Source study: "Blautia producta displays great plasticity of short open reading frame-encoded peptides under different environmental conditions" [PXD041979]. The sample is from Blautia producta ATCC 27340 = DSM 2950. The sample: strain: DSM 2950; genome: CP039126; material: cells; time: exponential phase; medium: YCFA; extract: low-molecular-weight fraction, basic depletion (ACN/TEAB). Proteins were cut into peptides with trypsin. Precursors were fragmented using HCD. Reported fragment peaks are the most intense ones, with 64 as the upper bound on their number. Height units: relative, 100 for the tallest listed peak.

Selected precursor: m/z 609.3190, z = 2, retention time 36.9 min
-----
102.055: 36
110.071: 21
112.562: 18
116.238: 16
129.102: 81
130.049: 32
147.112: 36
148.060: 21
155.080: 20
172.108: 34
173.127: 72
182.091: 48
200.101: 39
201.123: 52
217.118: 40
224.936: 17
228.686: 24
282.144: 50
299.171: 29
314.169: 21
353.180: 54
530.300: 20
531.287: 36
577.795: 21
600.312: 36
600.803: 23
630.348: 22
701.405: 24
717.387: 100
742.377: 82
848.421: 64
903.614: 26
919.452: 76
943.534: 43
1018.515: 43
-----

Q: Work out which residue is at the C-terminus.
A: Lysine, i.e. K.

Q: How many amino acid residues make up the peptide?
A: It contains 12 residues.

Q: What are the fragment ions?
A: y1 +K (147.112), y5 (531.287), y6 +V (630.348), y7 +S (717.387), y8 +M (848.421), y9 +A (919.452), y10 +V (1018.515), b2 +QA (200.101), b3 +V (299.171), y1-H2O (129.102), y2-NH3 (201.123), b2-H2O (182.091), b3-NH3 (282.144), b4-NH3 (353.180), a2 (172.108), precursor-H2O^2 (600.312), precursor-NH3^2 (600.803)

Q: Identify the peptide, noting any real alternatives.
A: QAVAMSVANQAK
Assignment confidence: very strong

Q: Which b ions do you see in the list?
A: b2 and b3.

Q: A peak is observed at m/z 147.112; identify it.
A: For m/z 147.112, the assignment is y1: the last residue (K), charge 1+.

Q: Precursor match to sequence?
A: With a calculated m/z of 609.3190, the error comes to 0.0 ppm.